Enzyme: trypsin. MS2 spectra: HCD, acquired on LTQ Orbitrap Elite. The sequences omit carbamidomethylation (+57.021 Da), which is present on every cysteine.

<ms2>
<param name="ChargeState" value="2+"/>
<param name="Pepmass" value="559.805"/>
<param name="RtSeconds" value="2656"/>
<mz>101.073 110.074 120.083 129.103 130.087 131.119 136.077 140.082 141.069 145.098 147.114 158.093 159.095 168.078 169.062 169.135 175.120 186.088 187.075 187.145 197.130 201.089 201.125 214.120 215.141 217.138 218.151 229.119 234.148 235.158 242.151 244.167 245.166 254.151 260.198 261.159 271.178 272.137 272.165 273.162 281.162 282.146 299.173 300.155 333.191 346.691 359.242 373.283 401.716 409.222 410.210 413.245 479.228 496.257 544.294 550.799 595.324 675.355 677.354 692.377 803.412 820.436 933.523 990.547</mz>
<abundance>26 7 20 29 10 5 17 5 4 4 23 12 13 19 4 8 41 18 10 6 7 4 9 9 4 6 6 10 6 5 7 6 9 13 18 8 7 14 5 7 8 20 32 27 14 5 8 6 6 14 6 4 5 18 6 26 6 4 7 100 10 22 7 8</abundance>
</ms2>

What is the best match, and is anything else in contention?
QGLQPVYGTR
ID confidence: secure

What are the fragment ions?
a(1) 101.07; imm Y 136.08; a(2) 158.09; b(2)-H2O 168.08; b(2)-NH3 169.06; int(PV-CO) 169.14; y(1) 175.12; b(2) 186.09; int(PV) 197.13; int(LQ) 242.15; a(3) 271.18; b(3)-H2O 281.16; b(3)-NH3 282.15; b(3) 299.17; y(3) 333.19; y(6)++ 346.69; y(7)-H2O++ 401.72; b(4)-H2O 409.22; b(4)-NH3 410.21; y(4)-NH3 479.23; y(4) 496.26; precursor-H2O++ 550.80; y(5) 595.32; y(6)-NH3 675.36; y(6) 692.38; y(7)-NH3 803.41; y(7) 820.44; y(8) 933.52; y(9) 990.55

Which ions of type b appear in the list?
b2 and b3.

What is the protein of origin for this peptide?
Rcr2p (CAALFM_C208830WA, A0A1D8PID0), residues 65 to 74.

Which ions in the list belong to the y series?
y1, y3, y4, y5, y6, y7, y8 and y9.